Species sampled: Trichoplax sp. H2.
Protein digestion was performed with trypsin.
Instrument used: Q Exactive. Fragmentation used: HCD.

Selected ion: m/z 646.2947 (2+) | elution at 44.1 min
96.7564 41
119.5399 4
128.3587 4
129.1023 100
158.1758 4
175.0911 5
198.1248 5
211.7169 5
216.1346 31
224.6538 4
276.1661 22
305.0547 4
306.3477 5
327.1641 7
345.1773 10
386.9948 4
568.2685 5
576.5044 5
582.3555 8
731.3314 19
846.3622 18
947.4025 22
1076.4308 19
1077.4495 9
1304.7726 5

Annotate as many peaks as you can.
276.1661 y2 +TR, 568.2685 y4 +YE, 731.3314 y5 +Y, 846.3622 y6 +D, 947.4025 y7 +T, 216.1346 b2 +SK, 345.1773 b3 +E, 198.1248 b2-H2O, 327.1641 b3-H2O

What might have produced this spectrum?
SKETDYYETR
Assignment confidence: 99%

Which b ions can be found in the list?
b2 and b3.